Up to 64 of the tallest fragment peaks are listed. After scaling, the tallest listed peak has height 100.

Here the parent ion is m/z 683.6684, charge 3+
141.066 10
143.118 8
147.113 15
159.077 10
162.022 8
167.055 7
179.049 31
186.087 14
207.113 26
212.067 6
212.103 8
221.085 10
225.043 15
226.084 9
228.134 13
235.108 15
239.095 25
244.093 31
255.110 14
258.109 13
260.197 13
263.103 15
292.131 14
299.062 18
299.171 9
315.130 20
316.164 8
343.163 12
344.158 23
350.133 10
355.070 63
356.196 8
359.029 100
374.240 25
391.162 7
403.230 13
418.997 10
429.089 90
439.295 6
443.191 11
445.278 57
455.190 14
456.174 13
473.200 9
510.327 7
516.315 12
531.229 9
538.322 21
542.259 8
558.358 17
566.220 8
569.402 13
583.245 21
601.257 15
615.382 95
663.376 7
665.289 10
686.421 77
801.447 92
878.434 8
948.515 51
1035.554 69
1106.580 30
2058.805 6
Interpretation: GTNAEGAVDQASFDAGIANIK - 0.99
Elemental formula: C86H137N25O33; Precursor mass error: +1.1 ppm; Intensity explained: 61%; Cleavages seen: 15 of 20; Species: Flavobacterium johnsoniae
Fragment matches: 141.066 b2-H2O; 147.113 y1; 159.077 b2; 186.087 int. NA; 207.113 int. SF-CO; 228.134 int. NI; 235.108 int. SF; 244.093 int. DQ; 255.110 b3-H2O; 258.109 int. AEG; 260.197 y2; 263.103 int. FD; 299.171 int. IAN; 315.130 int. NAE; 316.164 a4; 343.163 int. VDQ; 344.158 b4; 350.133 int. SFD; 356.196 int. GIAN; 374.240 y3; 391.162 int. FDAG; 445.278 y4; 455.190 b5-H2O; 456.174 b5-NH3; 473.200 b5; 558.358 y5; 583.245 b7-H2O; 601.257 b7; 615.382 y6; 686.421 y7; 801.447 y8; 948.515 y9; 1035.554 y10; 1106.580 y11

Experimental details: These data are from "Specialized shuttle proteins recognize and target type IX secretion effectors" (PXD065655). Taxonomy: Flavobacterium johnsoniae. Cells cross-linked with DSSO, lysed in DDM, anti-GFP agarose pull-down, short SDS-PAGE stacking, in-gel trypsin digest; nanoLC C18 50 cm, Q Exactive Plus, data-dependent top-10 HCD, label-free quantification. Experimental condition: strain: CJ1827 (streptomycin-resistant derivative of ATCC 17061); material: cell lysate; medium: Casitone Yeast Extract (CYE); extract: anti-GFP co-immunoprecipitation after DSSO cross-linking. Digestion: trypsin. Acquisition was done on Q Exactive Plus. Note that fragments of known charge are reported as if singly charged.